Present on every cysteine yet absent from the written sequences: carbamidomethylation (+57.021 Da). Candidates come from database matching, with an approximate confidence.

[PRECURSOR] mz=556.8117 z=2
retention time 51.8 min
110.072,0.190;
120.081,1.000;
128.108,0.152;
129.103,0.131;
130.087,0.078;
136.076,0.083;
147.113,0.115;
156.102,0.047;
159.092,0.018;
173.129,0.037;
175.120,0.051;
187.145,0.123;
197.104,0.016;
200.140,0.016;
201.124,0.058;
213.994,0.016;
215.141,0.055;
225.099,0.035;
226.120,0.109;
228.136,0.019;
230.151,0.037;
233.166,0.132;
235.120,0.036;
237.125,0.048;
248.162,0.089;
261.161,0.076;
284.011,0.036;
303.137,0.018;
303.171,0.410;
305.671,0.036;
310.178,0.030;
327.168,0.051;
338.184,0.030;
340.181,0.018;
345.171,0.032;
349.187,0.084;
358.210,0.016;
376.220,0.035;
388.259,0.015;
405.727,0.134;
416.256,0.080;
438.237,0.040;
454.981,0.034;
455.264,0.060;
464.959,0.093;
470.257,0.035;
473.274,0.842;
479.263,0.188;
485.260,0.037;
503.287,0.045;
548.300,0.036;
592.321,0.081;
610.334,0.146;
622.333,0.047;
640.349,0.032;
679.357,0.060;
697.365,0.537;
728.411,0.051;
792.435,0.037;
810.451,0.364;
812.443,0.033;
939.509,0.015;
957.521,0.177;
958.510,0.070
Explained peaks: 110.072 imm(H), 120.081 imm(F), 128.108 a1, 129.103 y1-H2O, 130.087 y1-NH3, 147.113 y1, 156.102 b1, 173.129 LS-CO internal, 197.104 SH-CO internal, 201.124 LS internal, 225.099 SH internal, 226.120 PQ internal, 228.136 y4-H2O^2, 230.151 y2-H2O, 233.166 FL-CO internal, 235.120 HP internal, 248.162 y2, 261.161 FL internal, 303.171 b2, 305.671 y5^2, 327.168 PQT internal, 338.184 LSH internal, 340.181 y6-H2O^2, 349.187 y6^2, 358.210 y3-H2O, 376.220 y3, 388.259 a3, 405.727 y7^2, 416.256 b3, 455.264 y4-H2O, 470.257 y8-H2O^2, 473.274 y4, 479.263 y8^2, 503.287 b4, 548.300 parent-NH3^2, 592.321 y5-H2O, 610.334 y5, 622.333 b5-H2O, 640.349 b5, 679.357 y6-H2O, 697.365 y6, 792.435 y7-H2O, 810.451 y7, 939.509 y8-H2O, 957.521 y8
Candidates:
#1 [+42.0106]-LFLSHPQTK (prob. 0.99)
Elemental formula: C52H81N13O14 | Error: +5.6 ppm | Share of listed intensity explained: 87% | Bond coverage: 8 of 8 | Protein's organism: Homo sapiens | Residues the ladder does not order: none

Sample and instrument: Taxon: Homo sapiens. Digestion protease: trypsin. Fragmentation type: HCD.